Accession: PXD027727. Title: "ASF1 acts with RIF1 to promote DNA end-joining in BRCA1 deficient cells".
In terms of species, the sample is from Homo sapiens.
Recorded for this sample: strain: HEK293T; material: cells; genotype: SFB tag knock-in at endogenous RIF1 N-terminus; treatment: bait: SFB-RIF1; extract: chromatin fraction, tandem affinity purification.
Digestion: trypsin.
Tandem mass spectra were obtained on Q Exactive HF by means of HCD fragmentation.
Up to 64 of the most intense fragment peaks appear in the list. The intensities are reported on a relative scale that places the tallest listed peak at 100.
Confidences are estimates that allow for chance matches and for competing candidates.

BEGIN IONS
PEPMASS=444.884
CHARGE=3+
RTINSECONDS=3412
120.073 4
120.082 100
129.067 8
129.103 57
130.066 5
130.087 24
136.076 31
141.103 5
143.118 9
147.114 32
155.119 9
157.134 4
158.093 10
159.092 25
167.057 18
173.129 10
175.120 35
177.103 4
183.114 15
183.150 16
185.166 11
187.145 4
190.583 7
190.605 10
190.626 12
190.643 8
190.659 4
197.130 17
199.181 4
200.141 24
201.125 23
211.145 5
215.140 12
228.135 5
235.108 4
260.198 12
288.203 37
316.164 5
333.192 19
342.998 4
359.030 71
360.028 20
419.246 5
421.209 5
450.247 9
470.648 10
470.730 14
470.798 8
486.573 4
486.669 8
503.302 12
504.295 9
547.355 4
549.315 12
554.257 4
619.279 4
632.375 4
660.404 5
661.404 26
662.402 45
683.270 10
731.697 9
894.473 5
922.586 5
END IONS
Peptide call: KYEM[Oxidation]DFGIWK [0.98]
Modified residues: oxidation on M4
Calculated mass: 1331.6220 Da
Share of listed intensity explained: 33%
Cleavages seen: 5 of 9
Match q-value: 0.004
Protein: Nuclear pore complex protein Nup107 (NUP107, P57740)
Organism: Homo sapiens
Measured neutral mass: 1331.630 Da
Residues the ladder does not order: K1-E3, M4-D5, G7-I8
Peak assignments: 120.082 imm(F) | 129.103 y1-H2O | 147.114 y1 | 136.076 imm(Y) | 159.092 imm(W) | 130.087 y1-NH3 | 333.192 y2 | 503.302 y4 | 683.270 b5 | 316.164 y2-NH3 | 421.209 b3